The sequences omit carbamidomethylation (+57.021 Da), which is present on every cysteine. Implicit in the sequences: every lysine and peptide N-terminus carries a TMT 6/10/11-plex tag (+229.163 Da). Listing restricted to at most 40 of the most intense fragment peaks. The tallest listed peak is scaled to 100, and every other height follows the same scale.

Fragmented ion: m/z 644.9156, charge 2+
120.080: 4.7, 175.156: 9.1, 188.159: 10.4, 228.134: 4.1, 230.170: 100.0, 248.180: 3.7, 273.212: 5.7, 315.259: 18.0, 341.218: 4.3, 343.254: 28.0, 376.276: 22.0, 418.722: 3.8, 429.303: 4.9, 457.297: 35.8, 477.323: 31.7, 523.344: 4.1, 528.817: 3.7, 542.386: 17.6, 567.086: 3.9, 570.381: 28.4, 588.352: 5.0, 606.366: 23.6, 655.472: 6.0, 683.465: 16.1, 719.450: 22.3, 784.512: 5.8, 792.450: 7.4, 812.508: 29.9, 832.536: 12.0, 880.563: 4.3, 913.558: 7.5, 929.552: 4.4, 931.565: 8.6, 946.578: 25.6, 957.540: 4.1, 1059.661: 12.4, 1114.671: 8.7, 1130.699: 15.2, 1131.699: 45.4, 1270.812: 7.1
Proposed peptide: LNLLETK
ID confidence: confident, 99%
Mods: only the fixed ones
Molecular formula: C53[13C]8H107N11[15N]2O16
Monoisotopic mass: 1287.8168 Da
Precursor error: -0.1 ppm
Share of listed intensity explained: 74%
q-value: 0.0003
Source protein: Protein PAT1 homolog 1 (Patl1, Q3TC46)
Organism: Mus musculus
Observed mass: 1287.817 Da
Fragment ions: {"y(1)+": 376.276, "y(2)+": 477.323, "y(3)+": 606.366, "y(4)+": 719.450, "y(5)+": 832.536, "y(6)+": 946.578, "b(1)+": 343.254, "b(2)+": 457.297, "b(3)+": 570.381, "b(4)+": 683.465, "b(5)+": 812.508, "b(6)+": 913.558, "y(3)-H2O+": 588.352, "y(6)-NH3+": 929.552, "a(1)+": 315.259, "a(2)+": 429.303, "a(3)+": 542.386, "a(4)+": 655.472, "a(5)+": 784.512, "internal-NL": 228.134, "internal-NLL": 341.218, "cleaved tag": 230.170}

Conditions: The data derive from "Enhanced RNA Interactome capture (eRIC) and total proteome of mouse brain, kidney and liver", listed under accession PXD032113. organism=Mus musculus. The sample: strain: C57BL/6J; genotype: wild type. Proteins were cut into peptides with trypsin. MS used: Orbitrap Fusion Lumos.